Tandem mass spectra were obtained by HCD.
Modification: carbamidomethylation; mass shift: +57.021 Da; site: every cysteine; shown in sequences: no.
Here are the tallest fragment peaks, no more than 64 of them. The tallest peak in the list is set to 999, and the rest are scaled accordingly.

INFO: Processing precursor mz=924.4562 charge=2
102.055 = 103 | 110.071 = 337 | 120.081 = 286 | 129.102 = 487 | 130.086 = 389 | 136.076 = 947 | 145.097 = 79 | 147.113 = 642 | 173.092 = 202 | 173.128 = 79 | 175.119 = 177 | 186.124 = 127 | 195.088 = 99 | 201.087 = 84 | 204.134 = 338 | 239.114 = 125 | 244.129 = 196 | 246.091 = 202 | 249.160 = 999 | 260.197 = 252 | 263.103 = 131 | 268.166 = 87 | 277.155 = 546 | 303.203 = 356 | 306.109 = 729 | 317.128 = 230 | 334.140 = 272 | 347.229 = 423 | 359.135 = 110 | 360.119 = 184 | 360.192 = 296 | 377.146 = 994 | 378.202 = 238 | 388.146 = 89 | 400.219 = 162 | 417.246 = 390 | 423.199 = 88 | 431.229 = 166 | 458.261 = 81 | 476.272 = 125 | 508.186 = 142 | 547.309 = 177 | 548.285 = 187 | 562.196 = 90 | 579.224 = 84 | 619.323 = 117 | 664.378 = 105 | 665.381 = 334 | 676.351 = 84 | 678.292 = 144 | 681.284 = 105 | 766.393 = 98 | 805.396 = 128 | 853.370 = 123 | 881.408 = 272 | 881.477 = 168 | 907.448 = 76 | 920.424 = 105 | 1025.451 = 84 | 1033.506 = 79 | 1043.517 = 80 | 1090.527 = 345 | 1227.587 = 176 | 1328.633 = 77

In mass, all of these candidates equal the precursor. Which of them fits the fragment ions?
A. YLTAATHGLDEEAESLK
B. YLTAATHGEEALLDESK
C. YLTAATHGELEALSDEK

A, YLTAATHGLDEEAESLK.

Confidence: very strong
Ions assigned: 102.055: immonium E; 110.071: immonium H; 129.102: y1-H2O+; 130.086: y1-NH3+; 136.076: immonium Y; 145.097: TA-CO internal; 147.113: y1+; 173.092: TA internal; 195.088: HG internal; 201.087: EA internal; 239.114: TH internal; 244.129: TAA internal; 249.160: a2+; 260.197: y2+; 277.155: b2+; 347.229: y3+; 360.192: b3-H2O+; 378.202: b3+; 423.199: HGLD internal; 431.229: b4-H2O+; 458.261: y4-H2O+; 476.272: y4+; 547.309: y5+; 676.351: y6+; 805.396: y7+; 920.424: y8+; 1033.506: y9+; 1043.517: b10+; 1090.527: y10+; 1227.587: y11+; 1328.633: y12+